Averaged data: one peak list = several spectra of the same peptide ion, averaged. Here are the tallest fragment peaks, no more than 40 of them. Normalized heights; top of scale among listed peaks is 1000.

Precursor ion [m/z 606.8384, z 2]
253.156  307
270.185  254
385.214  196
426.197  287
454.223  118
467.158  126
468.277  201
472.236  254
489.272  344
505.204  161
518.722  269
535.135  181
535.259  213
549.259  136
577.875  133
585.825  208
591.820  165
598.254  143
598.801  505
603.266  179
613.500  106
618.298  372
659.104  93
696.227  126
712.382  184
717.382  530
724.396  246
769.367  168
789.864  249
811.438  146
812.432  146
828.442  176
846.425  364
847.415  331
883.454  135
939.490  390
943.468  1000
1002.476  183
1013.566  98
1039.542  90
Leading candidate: LRPEVESQVR
Probability correct: 99%
Modified residues: none; Chemical formula: C51H89N17O17; Calculated mass: 1211.6622 Da; Bond coverage: 7 of 9
Ions assigned: {"y8": 943.47, "y6": 717.38, "b8": 939.49, "y5": 618.30, "y7": 846.43, "y4": 489.27, "y7+i": 847.42, "b2-NH3": 253.16, "b2": 270.19, "y8^2": 472.24, "b6": 724.40, "y3-NH3": 385.21, "y7-H2O": 828.44, "b7": 811.44, "b7+i": 812.43}

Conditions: Sample organism: Zea mays. Fragmentation was done with CID.